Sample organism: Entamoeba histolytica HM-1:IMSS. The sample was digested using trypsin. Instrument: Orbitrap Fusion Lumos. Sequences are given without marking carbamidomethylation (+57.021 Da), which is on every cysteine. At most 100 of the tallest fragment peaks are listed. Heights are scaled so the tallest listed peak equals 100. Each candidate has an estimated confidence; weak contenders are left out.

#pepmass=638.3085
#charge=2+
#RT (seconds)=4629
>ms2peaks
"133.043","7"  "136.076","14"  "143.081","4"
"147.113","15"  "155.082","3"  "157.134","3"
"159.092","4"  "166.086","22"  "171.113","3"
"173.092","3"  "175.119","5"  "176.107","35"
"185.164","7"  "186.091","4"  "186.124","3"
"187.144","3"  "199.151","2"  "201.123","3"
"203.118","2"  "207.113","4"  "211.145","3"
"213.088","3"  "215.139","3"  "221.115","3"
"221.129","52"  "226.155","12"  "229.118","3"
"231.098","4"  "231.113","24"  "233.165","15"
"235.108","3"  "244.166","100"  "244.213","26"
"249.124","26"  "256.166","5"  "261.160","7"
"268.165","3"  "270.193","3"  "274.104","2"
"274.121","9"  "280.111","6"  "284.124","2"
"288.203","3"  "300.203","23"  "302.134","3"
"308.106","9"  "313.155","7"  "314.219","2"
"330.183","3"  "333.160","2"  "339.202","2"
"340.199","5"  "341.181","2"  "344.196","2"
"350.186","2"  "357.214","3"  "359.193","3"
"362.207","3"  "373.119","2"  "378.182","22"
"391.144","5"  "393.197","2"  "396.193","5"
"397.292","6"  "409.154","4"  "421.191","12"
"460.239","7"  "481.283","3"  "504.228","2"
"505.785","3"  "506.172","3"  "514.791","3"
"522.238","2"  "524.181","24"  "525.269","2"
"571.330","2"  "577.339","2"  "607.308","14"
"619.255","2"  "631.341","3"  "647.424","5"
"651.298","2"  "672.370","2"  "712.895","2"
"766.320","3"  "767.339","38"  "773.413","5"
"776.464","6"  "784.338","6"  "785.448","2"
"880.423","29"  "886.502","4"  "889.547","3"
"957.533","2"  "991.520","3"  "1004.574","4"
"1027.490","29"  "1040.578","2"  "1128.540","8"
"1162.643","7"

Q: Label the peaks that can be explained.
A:
- Imm-C(cam), 133.043
- y1, 147.113
- int DP, 213.088
- a2, 221.129
- y2-H2O, 226.155
- b2-H2O, 231.113
- int FL-CO, 233.165
- y2, 244.166
- b2, 249.124
- int FL, 261.160
- int LC, 274.121
- int CF-CO, 280.111
- int CF, 308.106
- y3-H2O, 341.181
- int TFL-H2O, 344.196
- y3, 359.193
- int TFL, 362.207
- b3-H2O, 378.182
- int CFT-H2O, 391.144
- b3, 396.193
- int CFT, 409.154
- int FLC, 421.191
- y4, 460.239
- int TFLC, 522.238
- int CFTD, 524.181
- y5, 607.308
- b5-H2O, 651.298
- y6, 767.339
- y7, 880.423
- y8, 1027.490
- y9, 1128.540

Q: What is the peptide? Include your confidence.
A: FTFLCFTDPK
Chance of being right: 0.99

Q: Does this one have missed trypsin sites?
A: No missed cleavages.

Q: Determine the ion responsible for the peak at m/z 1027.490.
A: m/z 1027.490 = y8; the last 8 residues (FLCFTDPK), charge 1+.

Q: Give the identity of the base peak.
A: The ion y2 gives the peak at m/z 244.166; it corresponds to the last 2 residues (PK), charge 1+.

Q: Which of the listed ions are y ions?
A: y1, y2, y3, y4, y5, y6, y7, y8 and y9.